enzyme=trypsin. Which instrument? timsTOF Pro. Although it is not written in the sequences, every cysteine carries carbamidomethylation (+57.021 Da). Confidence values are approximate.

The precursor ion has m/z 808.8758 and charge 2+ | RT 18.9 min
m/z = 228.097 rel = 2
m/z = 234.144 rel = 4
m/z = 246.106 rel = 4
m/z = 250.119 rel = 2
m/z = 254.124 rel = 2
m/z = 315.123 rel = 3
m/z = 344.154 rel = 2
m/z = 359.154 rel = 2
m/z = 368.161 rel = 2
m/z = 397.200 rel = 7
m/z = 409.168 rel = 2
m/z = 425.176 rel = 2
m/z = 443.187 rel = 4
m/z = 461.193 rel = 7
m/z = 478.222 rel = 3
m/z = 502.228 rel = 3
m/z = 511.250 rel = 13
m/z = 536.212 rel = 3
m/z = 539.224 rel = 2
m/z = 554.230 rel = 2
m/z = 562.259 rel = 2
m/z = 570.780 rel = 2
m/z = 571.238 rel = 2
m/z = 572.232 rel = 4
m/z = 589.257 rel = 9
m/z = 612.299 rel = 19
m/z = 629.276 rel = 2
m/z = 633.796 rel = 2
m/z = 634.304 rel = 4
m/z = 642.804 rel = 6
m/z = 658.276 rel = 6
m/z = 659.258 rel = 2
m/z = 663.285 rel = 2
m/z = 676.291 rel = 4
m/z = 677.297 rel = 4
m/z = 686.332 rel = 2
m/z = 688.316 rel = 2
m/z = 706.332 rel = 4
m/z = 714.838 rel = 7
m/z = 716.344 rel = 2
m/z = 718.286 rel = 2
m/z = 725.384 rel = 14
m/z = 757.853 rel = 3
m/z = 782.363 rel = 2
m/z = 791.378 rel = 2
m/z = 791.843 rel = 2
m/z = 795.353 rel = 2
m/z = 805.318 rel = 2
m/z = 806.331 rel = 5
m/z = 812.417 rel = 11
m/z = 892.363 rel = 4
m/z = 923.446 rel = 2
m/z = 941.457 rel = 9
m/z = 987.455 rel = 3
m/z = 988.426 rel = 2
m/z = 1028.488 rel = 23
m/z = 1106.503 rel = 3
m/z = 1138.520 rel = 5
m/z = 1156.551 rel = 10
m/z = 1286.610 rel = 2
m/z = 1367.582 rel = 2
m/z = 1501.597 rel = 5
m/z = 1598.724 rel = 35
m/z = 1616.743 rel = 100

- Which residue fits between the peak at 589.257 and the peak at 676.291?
  Observed 87.034, residue mass 87.032, matched to serine (S).

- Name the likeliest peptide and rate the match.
  STGSQQSESLTNYSK
How sure: very strong, 99%

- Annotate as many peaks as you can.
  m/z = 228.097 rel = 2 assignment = b3-H2O
m/z = 234.144 rel = 4 assignment = y2
m/z = 246.106 rel = 4 assignment = b3
m/z = 250.119 rel = 2 assignment = unassigned
m/z = 254.124 rel = 2 assignment = unassigned
m/z = 315.123 rel = 3 assignment = unassigned
m/z = 344.154 rel = 2 assignment = int(SQQ)
m/z = 359.154 rel = 2 assignment = unassigned
m/z = 368.161 rel = 2 assignment = unassigned
m/z = 397.200 rel = 7 assignment = unassigned
m/z = 409.168 rel = 2 assignment = unassigned
m/z = 425.176 rel = 2 assignment = unassigned
m/z = 443.187 rel = 4 assignment = b5-H2O
m/z = 461.193 rel = 7 assignment = b5
m/z = 478.222 rel = 3 assignment = unassigned
m/z = 502.228 rel = 3 assignment = unassigned
m/z = 511.250 rel = 13 assignment = y4
m/z = 536.212 rel = 3 assignment = unassigned
m/z = 539.224 rel = 2 assignment = unassigned
m/z = 554.230 rel = 2 assignment = unassigned
m/z = 562.259 rel = 2 assignment = unassigned
m/z = 570.780 rel = 2 assignment = unassigned
m/z = 571.238 rel = 2 assignment = b6-H2O
m/z = 572.232 rel = 4 assignment = b6-NH3
m/z = 589.257 rel = 9 assignment = b6
m/z = 612.299 rel = 19 assignment = y5
m/z = 629.276 rel = 2 assignment = unassigned
m/z = 633.796 rel = 2 assignment = y11-H2O²⁺
m/z = 634.304 rel = 4 assignment = y11-NH3²⁺
m/z = 642.804 rel = 6 assignment = y11²⁺
m/z = 658.276 rel = 6 assignment = b7-H2O
m/z = 659.258 rel = 2 assignment = b7-NH3
m/z = 663.285 rel = 2 assignment = unassigned
m/z = 676.291 rel = 4 assignment = b7
m/z = 677.297 rel = 4 assignment = unassigned
m/z = 686.332 rel = 2 assignment = y12²⁺
m/z = 688.316 rel = 2 assignment = unassigned
m/z = 706.332 rel = 4 assignment = y13-NH3²⁺
m/z = 714.838 rel = 7 assignment = y13²⁺
m/z = 716.344 rel = 2 assignment = unassigned
m/z = 718.286 rel = 2 assignment = unassigned
m/z = 725.384 rel = 14 assignment = y6
m/z = 757.853 rel = 3 assignment = unassigned
m/z = 782.363 rel = 2 assignment = unassigned
m/z = 791.378 rel = 2 assignment = unassigned
m/z = 791.843 rel = 2 assignment = unassigned
m/z = 795.353 rel = 2 assignment = unassigned
m/z = 805.318 rel = 2 assignment = b8
m/z = 806.331 rel = 5 assignment = unassigned
m/z = 812.417 rel = 11 assignment = y7
m/z = 892.363 rel = 4 assignment = b9
m/z = 923.446 rel = 2 assignment = y8-H2O
m/z = 941.457 rel = 9 assignment = y8
m/z = 987.455 rel = 3 assignment = b10-H2O
m/z = 988.426 rel = 2 assignment = b10-NH3
m/z = 1028.488 rel = 23 assignment = y9
m/z = 1106.503 rel = 3 assignment = b11
m/z = 1138.520 rel = 5 assignment = y10-H2O
m/z = 1156.551 rel = 10 assignment = y10
m/z = 1286.610 rel = 2 assignment = unassigned
m/z = 1367.582 rel = 2 assignment = unassigned
m/z = 1501.597 rel = 5 assignment = unassigned
m/z = 1598.724 rel = 35 assignment = unassigned
m/z = 1616.743 rel = 100 assignment = precursor